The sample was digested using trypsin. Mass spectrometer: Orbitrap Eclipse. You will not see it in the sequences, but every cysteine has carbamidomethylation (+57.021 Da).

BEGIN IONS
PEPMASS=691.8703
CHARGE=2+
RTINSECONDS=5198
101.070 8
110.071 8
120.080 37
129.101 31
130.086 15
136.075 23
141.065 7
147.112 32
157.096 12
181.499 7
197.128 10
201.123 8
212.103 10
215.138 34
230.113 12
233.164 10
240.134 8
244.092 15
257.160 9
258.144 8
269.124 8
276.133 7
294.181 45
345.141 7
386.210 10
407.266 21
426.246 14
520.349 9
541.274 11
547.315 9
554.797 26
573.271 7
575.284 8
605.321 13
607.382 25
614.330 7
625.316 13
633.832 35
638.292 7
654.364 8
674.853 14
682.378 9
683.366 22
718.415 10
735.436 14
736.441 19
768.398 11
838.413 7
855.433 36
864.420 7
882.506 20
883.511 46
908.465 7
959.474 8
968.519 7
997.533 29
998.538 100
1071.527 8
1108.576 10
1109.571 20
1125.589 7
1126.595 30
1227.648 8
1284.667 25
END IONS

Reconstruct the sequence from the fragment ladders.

The neutral mass calculated from the precursor m/z 691.8703 and charge 2+ is 1381.726 Da.

Start at 19.018 (water plus a proton) and follow the y series from the C-terminus:
y1 147.112: +128.094 = K
y2 294.181: +147.069 = F
y3 407.266: +113.085 = L/I
y4 520.349: +113.083 = L/I
y5 607.382: +87.033 = S
y6 735.436: +128.054 = Q
y7 882.506: +147.070 = F
y8 997.533: +115.027 = D
y9 1125.589: +128.056 = Q
Step from the last y ion to MH+: 257.14 = a mass that would fit E + K, or R + T

Start at 1.007 (a proton) and follow the b series from the N-terminus:
b? 157.096: +156.089 = a mass that would fit R, or G + V
b? 258.144: +101.048 = T
b? 386.210: +128.066 = Q

Result: <156.089>TQDFQSLLFK, incomplete where a mass is shown. Read L as L or I.

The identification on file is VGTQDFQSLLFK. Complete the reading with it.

156.089: VG, 156.090 by calculation
Whole peptide: calculated 1381.724 Da, measured 1381.726.

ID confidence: confident, 99%
Assignments:
immonium Q	101.070
immonium F	120.080
a2	129.101
y1-NH3	130.086
y1	147.112
b2	157.096
internal-SL	201.123
internal-TQ-H2O	212.103
internal-TQ	230.113
b3-H2O	240.134
internal-QD	244.092
b3	258.144
internal-FQ	276.133
y2	294.181
internal-TQD	345.141
b4	386.210
y3	407.266
y4	520.349
y5	607.382
parent-NH3²⁺	683.366
y6-NH3	718.415
y6	735.436
y7	882.506
y8	997.533
b10-H2O	1071.527
y9-NH3	1108.576
y9	1125.589